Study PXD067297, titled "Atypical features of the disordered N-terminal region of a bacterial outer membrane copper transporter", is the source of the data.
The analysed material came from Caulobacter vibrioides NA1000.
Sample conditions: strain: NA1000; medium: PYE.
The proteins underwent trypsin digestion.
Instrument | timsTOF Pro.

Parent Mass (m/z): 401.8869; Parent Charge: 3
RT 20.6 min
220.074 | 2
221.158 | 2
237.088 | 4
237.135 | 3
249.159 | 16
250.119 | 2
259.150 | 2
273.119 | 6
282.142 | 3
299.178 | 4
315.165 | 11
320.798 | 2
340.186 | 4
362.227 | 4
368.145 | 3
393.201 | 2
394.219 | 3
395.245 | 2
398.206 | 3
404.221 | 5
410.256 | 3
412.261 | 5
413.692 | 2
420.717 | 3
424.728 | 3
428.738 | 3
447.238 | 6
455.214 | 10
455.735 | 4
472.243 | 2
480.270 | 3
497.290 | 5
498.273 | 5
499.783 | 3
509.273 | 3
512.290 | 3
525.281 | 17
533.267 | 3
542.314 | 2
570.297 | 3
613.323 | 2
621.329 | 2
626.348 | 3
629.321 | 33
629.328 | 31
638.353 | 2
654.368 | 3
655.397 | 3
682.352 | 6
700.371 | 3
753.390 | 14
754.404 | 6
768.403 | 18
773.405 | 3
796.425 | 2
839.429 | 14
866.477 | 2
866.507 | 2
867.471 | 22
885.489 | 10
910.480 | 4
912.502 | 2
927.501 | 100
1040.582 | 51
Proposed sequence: YLAARPELDR
How sure: 90%
PTMs: none
Molecular formula: C53H86N16O16
Calculated mass: 1202.6408 Da
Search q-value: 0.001
Neutral mass: 1202.639 Da
Residues the ladder does not order: A4-R5, P6-R10
What each peak is: 249.159 -> a2, 273.119 -> y2-NH3, 315.165 -> y5^2+, 340.186 -> PEL internal, 428.738 -> y7^2+, 455.214 -> PELD internal, 455.735 -> y8-NH3^2+, 512.290 -> y9-NH3^2+, 629.328 -> y5, 654.368 -> b6-H2O, 768.403 -> y6-NH3, 839.429 -> y7-NH3, 910.480 -> y8-NH3, 927.501 -> y8, 1040.582 -> y9